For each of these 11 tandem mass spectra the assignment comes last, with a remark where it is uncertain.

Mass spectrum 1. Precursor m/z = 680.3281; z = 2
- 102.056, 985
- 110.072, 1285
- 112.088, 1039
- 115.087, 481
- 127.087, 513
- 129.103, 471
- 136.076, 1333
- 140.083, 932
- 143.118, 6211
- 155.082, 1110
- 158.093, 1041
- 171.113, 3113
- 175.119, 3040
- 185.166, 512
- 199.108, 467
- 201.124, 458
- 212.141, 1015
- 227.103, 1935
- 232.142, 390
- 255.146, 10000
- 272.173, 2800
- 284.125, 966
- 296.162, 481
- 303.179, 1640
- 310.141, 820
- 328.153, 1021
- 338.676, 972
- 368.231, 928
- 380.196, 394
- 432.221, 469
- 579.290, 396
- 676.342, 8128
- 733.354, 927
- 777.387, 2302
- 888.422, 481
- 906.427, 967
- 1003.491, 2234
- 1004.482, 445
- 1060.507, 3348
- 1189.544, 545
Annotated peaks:
* 175.119 = y(1) +R
* 232.142 = y(2) +G
* 303.179 = y(3) +A
* 432.221 = y(4) +E
* 579.290 = y(5) +F
* 676.342 = y(6) +P
* 338.676 = y(6)^2
* 777.387 = y(7) +T
* 906.427 = y(8) +E
* 1003.491 = y(9) +P
* 1060.507 = y(10) +G
* 1189.544 = y(11) +E
* 171.113 = b(2) +GL
* 158.093 = y(1)-NH3
* 380.196 = y(7)-H2O^2
* 888.422 = y(8)-H2O
* 143.118 = a(2)
* 127.087 = GP-CO internal
* 155.082 = GP internal
* 199.108 = TP internal
* 227.103 = PE internal
* 284.125 = EGP internal
* 310.141 = PET-H2O internal
* 328.153 = PET internal
* 102.056 = immonium E
* 112.088 = immonium R-NH3
Possible peptides:
1. GLEGPETPFEAGR (confident, 99%)
Modifications: none
Precursor mass error: -3.7 ppm
Share of listed intensity explained: 67%
Cleavages seen: 11 of 12
Order not shown by the fragments: G1-L2

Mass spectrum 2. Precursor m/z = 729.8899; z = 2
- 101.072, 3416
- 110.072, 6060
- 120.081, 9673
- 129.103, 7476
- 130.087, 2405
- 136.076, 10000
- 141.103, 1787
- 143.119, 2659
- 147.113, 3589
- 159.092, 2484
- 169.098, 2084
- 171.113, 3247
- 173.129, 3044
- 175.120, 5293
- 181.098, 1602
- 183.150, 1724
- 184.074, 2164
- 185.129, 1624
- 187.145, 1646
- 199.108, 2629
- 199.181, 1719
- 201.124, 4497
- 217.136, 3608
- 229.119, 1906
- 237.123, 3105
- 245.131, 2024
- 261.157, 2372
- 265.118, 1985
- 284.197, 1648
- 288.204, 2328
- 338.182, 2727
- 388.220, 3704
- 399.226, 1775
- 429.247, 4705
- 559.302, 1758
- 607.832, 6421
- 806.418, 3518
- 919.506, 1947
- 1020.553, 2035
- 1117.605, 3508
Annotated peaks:
* 175.120 = y(1) +R
* 806.418 = y(6)
* 919.506 = y(7) +I
* 1020.553 = y(8) +T
* 1117.605 = y(9) +P
* 559.302 = y(9)^2
* 607.832 = y(10)^2 +P
* 245.131 = b(2) +ML
* 217.136 = a(2)
* 101.072 = immonium Q
* 120.081 = immonium F
Possible peptides:
1. MLPPTIQEVFQR (confident, 99%)
Modifications: none
Precursor mass error: -3.3 ppm
Share of listed intensity explained: 33%
Cleavages seen: 6 of 11
Order not shown by the fragments: M1-L2, Q7-Q11

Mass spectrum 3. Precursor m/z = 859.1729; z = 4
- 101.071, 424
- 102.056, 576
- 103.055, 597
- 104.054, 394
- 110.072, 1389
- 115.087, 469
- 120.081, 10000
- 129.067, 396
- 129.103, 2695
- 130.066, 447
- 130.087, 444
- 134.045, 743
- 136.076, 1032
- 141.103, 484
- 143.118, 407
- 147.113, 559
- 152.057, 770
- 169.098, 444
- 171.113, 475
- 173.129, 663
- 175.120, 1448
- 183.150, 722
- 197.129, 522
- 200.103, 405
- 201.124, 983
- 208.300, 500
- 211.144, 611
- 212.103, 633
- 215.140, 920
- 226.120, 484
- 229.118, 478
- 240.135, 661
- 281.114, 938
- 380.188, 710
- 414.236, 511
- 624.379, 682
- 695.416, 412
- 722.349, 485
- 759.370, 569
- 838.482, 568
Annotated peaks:
* 147.113 = y(1) +K
* 722.349 = y(6)
* 759.370 = b(6)
* 380.188 = b(6)^2
* 129.103 = y(1)-H2O
* 130.087 = y(1)-NH3
* 414.236 = y(4)-H3PO4
* 624.379 = y(6)-H3PO4
* 695.416 = y(7)-H3PO4
* 120.081 = b(2)-NH3^2
* 141.103 = AP-CO internal
* 143.118 = VA-CO internal
* 169.098 = AP internal
* 171.113 = VA internal
* 183.150 = PI-CO internal
* 211.144 = PI internal
* 212.103 = NP internal
* 102.056 = immonium E
* 104.054 = immonium M
* 110.072 = immonium H
Possible peptides:
1. VRDHHNPMEDTAPIKFDDPNLVVAPLS(ph)PTK (tentative, 55%)
2. something else (tentative, 45%)

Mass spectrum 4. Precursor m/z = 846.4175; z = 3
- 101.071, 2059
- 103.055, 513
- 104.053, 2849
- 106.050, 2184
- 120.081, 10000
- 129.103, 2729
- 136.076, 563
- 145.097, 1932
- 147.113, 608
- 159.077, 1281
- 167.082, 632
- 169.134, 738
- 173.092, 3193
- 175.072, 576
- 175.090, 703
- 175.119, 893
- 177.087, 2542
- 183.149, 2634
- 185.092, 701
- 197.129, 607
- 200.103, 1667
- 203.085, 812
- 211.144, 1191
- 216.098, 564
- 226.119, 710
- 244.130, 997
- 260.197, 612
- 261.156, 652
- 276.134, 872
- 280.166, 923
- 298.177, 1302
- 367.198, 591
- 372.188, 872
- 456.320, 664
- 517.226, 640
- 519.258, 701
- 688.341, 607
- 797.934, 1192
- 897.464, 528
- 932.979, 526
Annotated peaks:
* 147.113 = y(1) +K
* 260.197 = y(2) +L
* 456.320 = y(4) +PV
* 517.226 = b(5)
* 129.103 = y(1)-H2O
Possible peptides:
1. KGSEDPASLAKT(ph)PTTEEASTPVLK (doubtful, 25%)
2. KGSEDPASLAKTPTTEEAST(ph)PVLK (doubtful, 20%)
3. KGSEDPASLAKTPTTEEAS(ph)TPVLK (doubtful, 5%)
4. something else (tentative, 50%)
Localization is not certain.

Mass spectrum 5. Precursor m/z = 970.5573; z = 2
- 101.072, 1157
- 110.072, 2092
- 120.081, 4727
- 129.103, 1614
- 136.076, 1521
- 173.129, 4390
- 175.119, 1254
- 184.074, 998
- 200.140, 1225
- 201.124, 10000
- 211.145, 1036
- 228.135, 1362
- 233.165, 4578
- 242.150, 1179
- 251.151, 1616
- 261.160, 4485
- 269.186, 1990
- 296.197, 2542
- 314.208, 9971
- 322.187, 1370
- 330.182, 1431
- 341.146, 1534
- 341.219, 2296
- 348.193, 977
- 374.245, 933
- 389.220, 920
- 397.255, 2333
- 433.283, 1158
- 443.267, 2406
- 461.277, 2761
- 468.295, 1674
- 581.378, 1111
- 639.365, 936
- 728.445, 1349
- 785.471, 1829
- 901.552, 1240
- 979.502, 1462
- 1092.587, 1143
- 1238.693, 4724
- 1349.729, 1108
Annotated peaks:
* 397.255 = y(3) +HLK
* 468.295 = y(4) +A
* 581.378 = y(5) +L
* 728.445 = y(6) +F
* 785.471 = y(7) +G
* 1238.693 = y(11)
* 201.124 = b(2) +SL
* 314.208 = b(3) +L
* 461.277 = b(4) +F
* 129.103 = y(1)-H2O
* 1349.729 = y(12)-NH3
* 296.197 = b(3)-H2O
* 443.267 = b(4)-H2O
* 173.129 = a(2)
* 433.283 = a(4)
* 233.165 = LF-CO internal
* 242.150 = LQ internal
* 251.151 = HL internal
* 261.160 = LF internal
* 322.187 = LAH internal
* 341.146 = PNE internal
* 374.245 = LLF internal
* 389.220 = FLQ internal
* 101.072 = immonium Q
* 110.072 = immonium H
* 120.081 = immonium F
Possible peptides:
1. SLLFLQPNELGFLAHLK (confident, 99%)
Modifications: none
Precursor mass error: +3.6 ppm
Share of listed intensity explained: 80%
Cleavages seen: 9 of 16
Order not shown by the fragments: S1-L2, L5-Q6, P7-L10, H15-K17

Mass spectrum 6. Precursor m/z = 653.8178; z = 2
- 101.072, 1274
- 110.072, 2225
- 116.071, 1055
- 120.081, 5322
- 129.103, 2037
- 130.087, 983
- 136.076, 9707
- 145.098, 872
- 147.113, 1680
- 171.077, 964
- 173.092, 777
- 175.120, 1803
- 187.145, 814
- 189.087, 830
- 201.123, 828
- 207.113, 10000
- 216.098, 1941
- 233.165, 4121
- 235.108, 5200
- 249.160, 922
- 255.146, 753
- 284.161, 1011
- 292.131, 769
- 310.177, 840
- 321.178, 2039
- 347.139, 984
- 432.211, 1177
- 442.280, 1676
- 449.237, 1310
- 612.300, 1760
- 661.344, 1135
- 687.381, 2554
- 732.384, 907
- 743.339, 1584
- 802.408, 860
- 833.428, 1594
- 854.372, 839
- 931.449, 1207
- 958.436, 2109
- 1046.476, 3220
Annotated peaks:
* 175.120 = y(1) +R
* 687.381 = y(6)
* 802.408 = y(7) +D
* 931.449 = y(8) +E
* 1046.476 = y(9) +D
* 233.165 = a(2)
* 120.081 = immonium F
Possible peptides:
1. FIDEDGNEVIR (fairly confident, 95%)
Modifications: none
Precursor mass error: +0.7 ppm
Share of listed intensity explained: 23%
Cleavages seen: 5 of 10
Order not shown by the fragments: F1-I2, G6-I10
Apparently also in the isolation window: AYLSQMYQSSK (2+), giving y(1) 147.113, b(2) 235.108, y(3) 321.178, y(4) 449.237, y(5) 612.300, y(6) 743.339, y(8) 958.436

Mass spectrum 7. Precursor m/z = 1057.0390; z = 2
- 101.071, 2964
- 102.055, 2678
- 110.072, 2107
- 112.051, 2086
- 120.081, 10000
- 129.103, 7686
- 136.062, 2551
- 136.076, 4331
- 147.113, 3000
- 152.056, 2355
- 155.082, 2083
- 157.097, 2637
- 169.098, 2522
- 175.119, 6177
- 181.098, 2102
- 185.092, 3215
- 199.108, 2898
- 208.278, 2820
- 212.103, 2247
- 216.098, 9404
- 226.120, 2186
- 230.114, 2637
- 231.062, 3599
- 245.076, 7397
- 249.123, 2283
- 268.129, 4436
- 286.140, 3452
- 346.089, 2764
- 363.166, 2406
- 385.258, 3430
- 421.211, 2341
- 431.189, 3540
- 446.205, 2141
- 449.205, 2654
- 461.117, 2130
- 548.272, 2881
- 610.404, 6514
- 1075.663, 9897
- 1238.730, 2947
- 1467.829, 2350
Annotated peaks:
* 175.119 = y(1) +R
* 385.258 = y(3) +PL
* 610.404 = y(5) +PK
* 185.092 = b(2) +SP
* 286.140 = b(3) +T
* 449.205 = b(4) +Y
* 548.272 = b(5) +V
* 1075.663 = y(10)-H3PO4
* 1238.730 = y(11)-H3PO4
* 1467.829 = y(13)-H3PO4
* 268.129 = b(3)-H2O
* 431.189 = b(4)-H2O
* 157.097 = a(2)
* 421.211 = a(4)
* 101.071 = immonium Q
* 136.076 = immonium Y
Possible peptides:
1. SPTYVTQYPSVLS(ph)PKPLR (fairly confident, 95%)
Modifications: phosphorylation on S13
Precursor mass error: -1.0 ppm
Share of listed intensity explained: 43%
Cleavages seen: 7 of 17
Order not shown by the fragments: S1-P2, T6-S13, P14-K15, P16-L17

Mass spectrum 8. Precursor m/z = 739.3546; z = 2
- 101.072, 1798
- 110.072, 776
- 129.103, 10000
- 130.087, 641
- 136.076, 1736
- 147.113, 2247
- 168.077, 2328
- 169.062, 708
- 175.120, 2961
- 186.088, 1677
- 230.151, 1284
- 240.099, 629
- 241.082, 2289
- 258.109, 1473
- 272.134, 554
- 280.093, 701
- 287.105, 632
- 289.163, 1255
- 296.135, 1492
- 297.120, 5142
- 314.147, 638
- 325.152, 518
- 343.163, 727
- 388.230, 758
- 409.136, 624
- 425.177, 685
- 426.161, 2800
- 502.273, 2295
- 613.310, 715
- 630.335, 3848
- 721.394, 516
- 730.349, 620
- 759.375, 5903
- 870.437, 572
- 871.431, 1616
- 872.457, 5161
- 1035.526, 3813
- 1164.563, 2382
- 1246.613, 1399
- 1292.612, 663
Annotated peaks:
* 175.120 = y(1) +R
* 289.163 = y(2) +N
* 388.230 = y(3) +V
* 502.273 = y(4) +N
* 630.335 = y(5) +Q
* 759.375 = y(6) +E
* 872.457 = y(7) +L
* 1035.526 = y(8) +Y
* 1164.563 = y(9) +E
* 1292.612 = y(10) +Q
* 186.088 = b(2) +QG
* 314.147 = b(3) +Q
* 272.134 = y(2)-NH3
* 613.310 = y(5)-NH3
* 168.077 = b(2)-H2O
* 169.062 = b(2)-NH3
* 296.135 = b(3)-H2O
* 297.120 = b(3)-NH3
* 425.177 = b(4)-H2O
* 426.161 = b(4)-NH3
* 101.072 = a(1)
* 730.349 = prec-H2O^2
* 240.099 = QE-H2O internal
* 258.109 = QE internal
* 136.076 = immonium Y
Possible peptides:
1. QGQEYLEQNVNR (confident, 99%)
Modifications: none
Precursor mass error: -0.7 ppm
Share of listed intensity explained: 68%
Cleavages seen: 10 of 11
Order not shown by the fragments: Q1-G2

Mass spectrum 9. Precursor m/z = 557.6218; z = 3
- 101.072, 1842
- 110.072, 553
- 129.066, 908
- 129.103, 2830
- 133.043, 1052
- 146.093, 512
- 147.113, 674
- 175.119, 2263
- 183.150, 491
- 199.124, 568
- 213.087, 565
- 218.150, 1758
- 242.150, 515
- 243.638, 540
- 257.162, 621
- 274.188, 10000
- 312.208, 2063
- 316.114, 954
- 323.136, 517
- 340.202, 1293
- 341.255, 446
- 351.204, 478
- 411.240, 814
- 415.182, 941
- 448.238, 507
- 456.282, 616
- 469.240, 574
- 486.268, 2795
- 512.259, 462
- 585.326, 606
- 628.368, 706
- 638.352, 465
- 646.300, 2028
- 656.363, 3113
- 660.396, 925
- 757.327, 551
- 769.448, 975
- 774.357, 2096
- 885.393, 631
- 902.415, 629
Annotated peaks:
* 175.119 = y(1) +R
* 274.188 = y(2) +V
* 486.268 = y(4) +PD
* 243.638 = y(4)^2
* 646.300 = y(5) +C(cam)
* 774.357 = y(6) +Q
* 902.415 = y(7) +Q
* 341.255 = b(3) +KIV
* 456.282 = b(4) +D
* 585.326 = b(5) +E
* 656.363 = b(6) +A
* 769.448 = b(7) +L
* 257.162 = y(2)-NH3
* 469.240 = y(4)-NH3
* 757.327 = y(6)-NH3
* 885.393 = y(7)-NH3
* 638.352 = b(6)-H2O
* 628.368 = a(6)
* 213.087 = PD internal
* 242.150 = LQ internal
* 316.114 = DEA internal
* 415.182 = VDEA internal
* 101.072 = immonium Q
* 133.043 = immonium C(cam)
Possible peptides:
1. KIVDEALQQC(cam)PDVR (confident, 99%)
Modifications: carbamidomethylation on C10
Precursor mass error: -1.3 ppm
Share of listed intensity explained: 70%
Cleavages seen: 10 of 13
Order not shown by the fragments: K1-V3, P11-D12

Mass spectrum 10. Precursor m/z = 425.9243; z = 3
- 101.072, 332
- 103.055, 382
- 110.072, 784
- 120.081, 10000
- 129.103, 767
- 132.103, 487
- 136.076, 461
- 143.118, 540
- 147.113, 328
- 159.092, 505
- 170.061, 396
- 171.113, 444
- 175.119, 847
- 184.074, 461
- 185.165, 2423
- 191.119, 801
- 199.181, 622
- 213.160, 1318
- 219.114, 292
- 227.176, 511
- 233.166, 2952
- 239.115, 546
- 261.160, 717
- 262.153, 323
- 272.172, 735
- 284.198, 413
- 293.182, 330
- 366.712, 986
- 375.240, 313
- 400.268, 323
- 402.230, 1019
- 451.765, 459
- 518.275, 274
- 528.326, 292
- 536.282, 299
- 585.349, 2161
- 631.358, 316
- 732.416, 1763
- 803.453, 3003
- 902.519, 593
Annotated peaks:
* 175.119 = y(1) +R
* 272.172 = y(2) +P
* 400.268 = y(3) +K
* 528.326 = y(4) +Q
* 585.349 = y(5) +G
* 732.416 = y(6) +F
* 366.712 = y(6)^2
* 803.453 = y(7) +A
* 402.230 = y(7)^2
* 902.519 = y(8) +V
* 451.765 = y(8)^2
* 261.160 = b(2) +FL
* 233.166 = a(2)
* 143.118 = VA-CO internal
* 171.113 = VA internal
* 185.165 = LV-CO internal
* 191.119 = AF-CO internal
* 199.181 = LL-CO internal
* 213.160 = LV internal
* 219.114 = AF internal
* 227.176 = LL internal
* 284.198 = LVA internal
* 101.072 = immonium Q
* 120.081 = immonium F
Possible peptides:
1. FLLVAFGQKPR (confident, 99%)
Modifications: none
Precursor mass error: +0.9 ppm
Share of listed intensity explained: 83%
Cleavages seen: 9 of 10
Order not shown by the fragments: F1-L2

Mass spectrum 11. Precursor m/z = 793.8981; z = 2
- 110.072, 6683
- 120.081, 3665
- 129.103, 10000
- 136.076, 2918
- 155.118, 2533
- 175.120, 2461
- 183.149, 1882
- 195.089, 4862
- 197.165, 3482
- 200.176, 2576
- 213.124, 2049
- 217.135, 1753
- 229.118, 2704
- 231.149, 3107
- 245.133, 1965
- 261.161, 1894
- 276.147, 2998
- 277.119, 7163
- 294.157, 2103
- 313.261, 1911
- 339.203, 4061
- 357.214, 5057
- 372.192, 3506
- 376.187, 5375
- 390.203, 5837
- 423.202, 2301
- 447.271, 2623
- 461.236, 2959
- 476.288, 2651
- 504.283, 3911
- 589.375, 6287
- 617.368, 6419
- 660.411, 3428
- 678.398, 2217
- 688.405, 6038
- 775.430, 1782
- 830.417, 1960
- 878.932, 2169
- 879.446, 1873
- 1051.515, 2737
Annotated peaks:
* 175.120 = y(1) +R
* 447.271 = y(4) +KSG
* 1051.515 = y(10)
* 195.089 = b(2) +HG
* 294.157 = b(3) +V
* 423.202 = b(4) +E
* 276.147 = b(3)-H2O
* 376.187 = FEV internal
* 110.072 = immonium H
* 120.081 = immonium F
Possible peptides:
1. HGVEIGGFEVDKSGR (fairly confident, 90%)
Modifications: none
Precursor mass error: -2.0 ppm
Share of listed intensity explained: 25%
Cleavages seen: 6 of 14
Order not shown by the fragments: H1-G2, G6-D11, K12-G14

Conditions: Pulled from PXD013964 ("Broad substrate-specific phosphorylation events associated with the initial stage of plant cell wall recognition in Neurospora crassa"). The biological material was derived from Neurospora crassa. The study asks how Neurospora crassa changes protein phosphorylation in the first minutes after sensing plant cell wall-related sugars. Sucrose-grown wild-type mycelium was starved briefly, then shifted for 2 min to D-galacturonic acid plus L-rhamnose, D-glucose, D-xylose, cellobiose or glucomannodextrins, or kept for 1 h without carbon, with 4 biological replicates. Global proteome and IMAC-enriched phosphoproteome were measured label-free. Digestion: trypsin. Note that the instrument was Q Exactive.